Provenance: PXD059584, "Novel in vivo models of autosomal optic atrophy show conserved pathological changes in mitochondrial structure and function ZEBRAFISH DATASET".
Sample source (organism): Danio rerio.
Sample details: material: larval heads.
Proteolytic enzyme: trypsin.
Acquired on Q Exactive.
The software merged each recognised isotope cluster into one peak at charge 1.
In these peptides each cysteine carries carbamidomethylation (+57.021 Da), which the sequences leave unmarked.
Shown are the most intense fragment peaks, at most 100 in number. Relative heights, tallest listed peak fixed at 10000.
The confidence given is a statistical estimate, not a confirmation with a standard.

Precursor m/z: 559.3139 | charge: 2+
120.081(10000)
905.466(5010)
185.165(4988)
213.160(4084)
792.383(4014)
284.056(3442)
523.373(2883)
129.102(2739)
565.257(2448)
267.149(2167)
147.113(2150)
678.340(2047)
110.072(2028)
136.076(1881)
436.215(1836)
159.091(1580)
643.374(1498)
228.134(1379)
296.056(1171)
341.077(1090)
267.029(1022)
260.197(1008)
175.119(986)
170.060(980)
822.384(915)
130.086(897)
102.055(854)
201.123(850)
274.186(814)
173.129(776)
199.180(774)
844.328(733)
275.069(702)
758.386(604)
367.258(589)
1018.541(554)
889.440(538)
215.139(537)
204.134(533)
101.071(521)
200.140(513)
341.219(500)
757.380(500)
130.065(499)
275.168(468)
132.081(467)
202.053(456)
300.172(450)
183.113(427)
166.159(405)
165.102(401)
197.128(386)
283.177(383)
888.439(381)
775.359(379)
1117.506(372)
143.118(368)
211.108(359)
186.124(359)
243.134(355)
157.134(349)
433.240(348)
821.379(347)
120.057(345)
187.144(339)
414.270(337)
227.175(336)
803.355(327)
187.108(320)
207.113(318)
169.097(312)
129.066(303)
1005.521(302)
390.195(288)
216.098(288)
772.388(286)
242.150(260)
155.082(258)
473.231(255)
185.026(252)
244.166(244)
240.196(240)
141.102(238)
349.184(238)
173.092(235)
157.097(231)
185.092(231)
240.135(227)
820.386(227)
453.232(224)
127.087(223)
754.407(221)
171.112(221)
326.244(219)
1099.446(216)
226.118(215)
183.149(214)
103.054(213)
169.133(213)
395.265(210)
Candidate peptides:
* VLLNLESSSR (prob. 0.99)
PTMs: none | Elemental formula: C47H84N14O17 | Calculated monoisotopic mass: 1116.6139 Da | Matched intensity: 30% | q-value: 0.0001 | Observed mass: 1116.613 Da | Stretches of unproven order: V1-L2
Ion assignments: {"102.055": "Imm-E", "175.119": "y1", "185.165": "a2", "213.160": "b2", "326.244": "b3", "341.219": "int(LLN)", "349.184": "y3", "436.215": "y4", "565.257": "y5", "678.340": "y6", "775.359": "y7-NH3", "792.383": "y7", "888.439": "y8-NH3", "905.466": "y8"}